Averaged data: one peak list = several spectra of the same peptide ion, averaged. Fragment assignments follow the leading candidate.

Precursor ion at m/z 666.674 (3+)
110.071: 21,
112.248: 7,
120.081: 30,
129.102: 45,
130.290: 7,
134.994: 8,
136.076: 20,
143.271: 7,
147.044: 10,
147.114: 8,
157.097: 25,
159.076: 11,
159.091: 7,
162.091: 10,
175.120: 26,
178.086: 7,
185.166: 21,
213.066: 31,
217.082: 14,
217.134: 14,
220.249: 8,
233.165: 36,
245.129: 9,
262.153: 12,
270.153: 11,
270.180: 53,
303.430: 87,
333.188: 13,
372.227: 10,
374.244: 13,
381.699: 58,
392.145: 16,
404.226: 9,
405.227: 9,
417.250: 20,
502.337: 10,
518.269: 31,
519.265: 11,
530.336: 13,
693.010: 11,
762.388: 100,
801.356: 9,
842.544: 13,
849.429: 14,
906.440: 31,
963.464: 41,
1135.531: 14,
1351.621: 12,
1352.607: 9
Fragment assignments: 120.081 -> immonium F, 129.102 -> a2, 157.097 -> b2, 159.076 -> internal-AS, 159.091 -> immonium W, 175.120 -> y1, 217.082 -> internal-DT, 245.129 -> y2-NH3, 262.153 -> y2, 270.180 -> b3, 333.188 -> y3, 374.244 -> internal-LFL, 381.699 -> y7^2, 404.226 -> y4, 417.250 -> b4, 502.337 -> a5, 518.269 -> y5, 519.265 -> y5 M+1, 530.336 -> b5, 762.388 -> y7, 849.429 -> y8, 906.440 -> y9, 963.464 -> y10, 1135.531 -> y11-H2O, 1351.621 -> y13-H2O, 1352.607 -> y13-NH3
Suggested sequence: GVLFLVDTW(kyn)GGSPFNAASR (99%)
Modifications: oxidation to kynurenine on W9
Elemental formula: C91H136N24O27
Cleavages seen: 13 of 18
Order not shown by the fragments: G1-V2, V6-W9, P13-F14

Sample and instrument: The specimen is from Escherichia coli. MS2 fragmentation method: HCD.